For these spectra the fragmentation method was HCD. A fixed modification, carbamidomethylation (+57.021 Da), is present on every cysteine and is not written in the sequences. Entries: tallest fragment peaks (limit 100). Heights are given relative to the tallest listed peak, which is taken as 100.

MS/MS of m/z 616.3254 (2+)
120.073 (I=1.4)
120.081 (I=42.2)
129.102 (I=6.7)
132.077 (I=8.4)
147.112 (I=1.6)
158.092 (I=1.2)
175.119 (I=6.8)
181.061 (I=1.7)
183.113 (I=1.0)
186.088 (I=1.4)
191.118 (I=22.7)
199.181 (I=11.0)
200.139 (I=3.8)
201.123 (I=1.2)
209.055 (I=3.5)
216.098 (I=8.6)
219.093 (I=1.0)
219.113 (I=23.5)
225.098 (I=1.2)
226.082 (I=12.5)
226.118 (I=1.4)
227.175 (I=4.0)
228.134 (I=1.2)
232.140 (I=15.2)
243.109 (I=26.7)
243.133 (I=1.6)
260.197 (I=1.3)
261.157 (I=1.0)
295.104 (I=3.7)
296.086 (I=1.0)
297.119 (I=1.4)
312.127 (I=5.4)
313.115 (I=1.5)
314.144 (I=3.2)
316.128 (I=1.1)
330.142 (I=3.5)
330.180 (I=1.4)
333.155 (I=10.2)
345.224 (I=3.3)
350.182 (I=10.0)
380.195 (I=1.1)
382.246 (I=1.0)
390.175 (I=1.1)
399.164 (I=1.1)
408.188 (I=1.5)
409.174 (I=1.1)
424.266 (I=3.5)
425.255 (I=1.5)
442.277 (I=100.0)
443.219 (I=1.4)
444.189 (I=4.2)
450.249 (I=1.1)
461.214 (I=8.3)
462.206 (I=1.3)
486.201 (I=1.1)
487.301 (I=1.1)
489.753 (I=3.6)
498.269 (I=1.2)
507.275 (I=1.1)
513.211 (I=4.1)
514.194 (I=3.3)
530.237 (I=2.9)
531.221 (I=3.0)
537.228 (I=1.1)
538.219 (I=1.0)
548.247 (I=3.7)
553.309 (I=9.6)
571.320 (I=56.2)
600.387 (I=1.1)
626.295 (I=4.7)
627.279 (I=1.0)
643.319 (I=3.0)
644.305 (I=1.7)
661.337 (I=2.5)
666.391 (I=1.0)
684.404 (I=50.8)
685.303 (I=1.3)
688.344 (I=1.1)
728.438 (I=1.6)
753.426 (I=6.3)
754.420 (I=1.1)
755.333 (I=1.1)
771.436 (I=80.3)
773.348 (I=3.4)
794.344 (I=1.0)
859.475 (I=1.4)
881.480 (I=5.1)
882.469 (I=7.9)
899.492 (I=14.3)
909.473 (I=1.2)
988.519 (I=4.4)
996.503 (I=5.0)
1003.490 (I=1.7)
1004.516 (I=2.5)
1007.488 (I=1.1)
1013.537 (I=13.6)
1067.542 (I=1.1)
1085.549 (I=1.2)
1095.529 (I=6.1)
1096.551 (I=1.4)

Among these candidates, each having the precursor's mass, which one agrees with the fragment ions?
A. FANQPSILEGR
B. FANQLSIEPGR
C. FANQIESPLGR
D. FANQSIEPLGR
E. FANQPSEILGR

D
Matching the b and y ions to the spectrum gives 10 for A, 12 for B, 12 for C, 15 for D and 11 for E.

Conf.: 99%
Peak identities: 175.119 is y1; 232.140 is y2; 345.224 is y3; 442.277 is y4; 571.320 is y5; 684.404 is y6; 771.436 is y7; 899.492 is y8; 450.249 is y8(2+); 1013.537 is y9; 507.275 is y9(2+); 219.113 is b2; 333.155 is b3; 461.214 is b4; 548.247 is b5; 158.092 is y1-NH3; 424.266 is y4-H2O; 425.255 is y4-NH3; 553.309 is y5-H2O; 666.391 is y6-H2O; 753.426 is y7-H2O; 881.480 is y8-H2O; 882.469 is y8-NH3; 996.503 is y9-NH3; 498.269 is y9-H2O(2+); 1067.542 is y10-NH3; 316.128 is b3-NH3; 444.189 is b4-NH3; 530.237 is b5-H2O; 531.221 is b5-NH3; 643.319 is b6-H2O; 644.305 is b6-NH3; 773.348 is b7-NH3; 191.118 is a2; 183.113 is internal SI-H2O; 186.088 is internal AN; 201.123 is internal SI; 216.098 is internal QS; 243.109 is internal NQ; 243.133 is internal IE; 314.144 is internal ANQ; 330.142 is internal NQS; 120.081 is immonium F